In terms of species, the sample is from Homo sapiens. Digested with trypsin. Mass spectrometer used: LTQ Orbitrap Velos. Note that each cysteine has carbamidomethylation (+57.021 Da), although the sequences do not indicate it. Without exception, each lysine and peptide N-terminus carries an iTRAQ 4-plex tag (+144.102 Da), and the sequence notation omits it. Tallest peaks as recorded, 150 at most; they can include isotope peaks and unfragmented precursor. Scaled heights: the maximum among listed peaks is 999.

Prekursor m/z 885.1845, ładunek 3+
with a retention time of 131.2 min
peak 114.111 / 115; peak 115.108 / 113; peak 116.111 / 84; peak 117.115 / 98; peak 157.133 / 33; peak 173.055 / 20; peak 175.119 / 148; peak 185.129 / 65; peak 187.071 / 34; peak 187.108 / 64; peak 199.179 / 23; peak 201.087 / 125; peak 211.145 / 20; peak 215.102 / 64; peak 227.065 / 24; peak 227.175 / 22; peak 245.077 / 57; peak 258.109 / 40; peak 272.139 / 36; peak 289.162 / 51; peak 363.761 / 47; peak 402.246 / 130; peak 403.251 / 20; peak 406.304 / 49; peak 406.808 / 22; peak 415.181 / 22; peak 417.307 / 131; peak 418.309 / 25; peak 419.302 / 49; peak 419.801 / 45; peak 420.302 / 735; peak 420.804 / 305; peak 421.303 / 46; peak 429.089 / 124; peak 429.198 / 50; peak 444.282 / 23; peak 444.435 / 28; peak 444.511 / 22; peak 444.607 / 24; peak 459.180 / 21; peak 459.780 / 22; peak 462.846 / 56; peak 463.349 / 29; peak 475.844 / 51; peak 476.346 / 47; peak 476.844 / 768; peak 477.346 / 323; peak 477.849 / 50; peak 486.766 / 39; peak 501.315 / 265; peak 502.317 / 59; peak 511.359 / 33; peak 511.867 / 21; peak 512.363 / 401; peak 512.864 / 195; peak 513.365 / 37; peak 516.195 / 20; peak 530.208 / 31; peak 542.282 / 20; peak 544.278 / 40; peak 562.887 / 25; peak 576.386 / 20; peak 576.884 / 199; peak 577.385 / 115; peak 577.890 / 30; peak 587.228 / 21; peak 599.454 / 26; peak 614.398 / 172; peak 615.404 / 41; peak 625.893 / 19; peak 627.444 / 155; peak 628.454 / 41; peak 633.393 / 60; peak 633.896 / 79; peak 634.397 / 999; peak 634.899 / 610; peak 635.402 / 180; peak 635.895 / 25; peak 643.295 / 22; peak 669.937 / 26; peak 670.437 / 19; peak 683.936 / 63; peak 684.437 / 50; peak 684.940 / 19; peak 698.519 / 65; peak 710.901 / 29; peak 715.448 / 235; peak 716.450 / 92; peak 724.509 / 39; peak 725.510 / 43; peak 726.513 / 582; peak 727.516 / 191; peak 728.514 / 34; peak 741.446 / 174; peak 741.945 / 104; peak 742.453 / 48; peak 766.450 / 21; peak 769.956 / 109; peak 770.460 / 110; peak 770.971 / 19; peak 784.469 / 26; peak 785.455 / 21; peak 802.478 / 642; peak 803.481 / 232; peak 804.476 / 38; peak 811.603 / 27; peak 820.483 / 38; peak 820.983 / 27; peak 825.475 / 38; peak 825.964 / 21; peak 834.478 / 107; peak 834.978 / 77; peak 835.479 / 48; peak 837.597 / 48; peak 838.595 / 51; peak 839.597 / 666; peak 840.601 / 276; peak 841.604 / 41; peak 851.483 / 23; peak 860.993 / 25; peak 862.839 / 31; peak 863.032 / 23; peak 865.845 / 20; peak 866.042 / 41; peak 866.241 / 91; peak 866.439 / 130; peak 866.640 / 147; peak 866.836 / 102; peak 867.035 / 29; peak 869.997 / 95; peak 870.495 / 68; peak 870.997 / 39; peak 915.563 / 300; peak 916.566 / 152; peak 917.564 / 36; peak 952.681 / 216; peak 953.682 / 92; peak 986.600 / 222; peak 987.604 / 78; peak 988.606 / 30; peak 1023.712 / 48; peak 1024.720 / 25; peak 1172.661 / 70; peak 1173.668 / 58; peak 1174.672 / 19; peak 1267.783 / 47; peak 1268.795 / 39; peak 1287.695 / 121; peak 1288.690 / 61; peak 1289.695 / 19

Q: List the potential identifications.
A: KPLVIIAEDVDGEALSTLVLNR, almost certain

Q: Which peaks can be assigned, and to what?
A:
114.111,reporter
115.108,reporter
116.111,reporter
117.115,reporter
157.133,int(IA-CO)
173.055,int(DG)
175.119,y1
185.129,int(IA)
187.071,int(GE)
187.108,int(DV-CO)
199.179,int(II-CO)
201.087,int(AE)
211.145,int(PL)
215.102,int(DV)
227.065,int(ED-H2O)
227.175,int(II)
245.077,int(ED)
258.109,int(GEA)
272.139,y2-NH3
289.162,y2
363.761,b4(2+)
402.246,y3
403.251,y3 13C
415.181,int(AEDV)
417.307,b1
418.309,b1 13C
420.302,b5(2+)
420.804,b5(2+) 13C
421.303,b5(2+) 13C2
429.198,int(IAED)
476.844,b6(2+)
477.346,b6(2+) 13C
477.849,b6(2+) 13C2
501.315,y4
502.317,y4 13C
512.363,b7(2+)
512.864,b7(2+) 13C
513.365,b7(2+) 13C2
576.884,b8(2+)
577.385,b8(2+) 13C
577.890,b8(2+) 13C2
599.454,a3
614.398,y5
615.404,y5 13C
627.444,b3
634.397,b9(2+)
634.899,b9(2+) 13C
635.402,b9(2+) 13C2
683.936,b10(2+)
684.437,b10(2+) 13C
684.940,b10(2+) 13C2
698.519,a4
715.448,y6
716.450,y6 13C
726.513,b4
727.516,b4 13C
728.514,b4 13C2
741.446,b11(2+)
741.945,b11(2+) 13C
742.453,b11(2+) 13C2
769.956,b12(2+)
770.460,b12(2+) 13C
784.469,y7-H2O
785.455,y7-NH3
802.478,y7
803.481,y7 13C
811.603,a5
825.475,b13-H2O(2+)
825.964,b13-NH3(2+)
834.478,b13(2+)
834.978,b13(2+) 13C
835.479,b13(2+) 13C2
839.597,b5
840.601,b5 13C
841.604,b5 13C2
860.993,b14-H2O(2+)
869.997,b14(2+)
870.495,b14(2+) 13C
870.997,b14(2+) 13C2
915.563,y8
916.566,y8 13C
917.564,y8 13C2
952.681,b6
953.682,b6 13C
986.600,y9
987.604,y9 13C
988.606,y9 13C2
1023.712,b7
1024.720,b7 13C
1172.661,y11
1173.668,y11 13C
1174.672,y11 13C2
1267.783,b9
1268.795,b9 13C
1287.695,y12
1288.690,y12 13C
1289.695,y12 13C2

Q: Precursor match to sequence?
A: Taking 885.1841 as the calculated m/z, the error equals +0.4 ppm.

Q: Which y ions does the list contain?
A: y1, y2, y3, y4, y5, y6, y7, y8, y9, y11 and y12.

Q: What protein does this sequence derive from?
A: 60 kDa heat shock protein, mitochondrial (HSPD1, P10809), residues 269 to 290.

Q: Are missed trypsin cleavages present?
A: None were missed.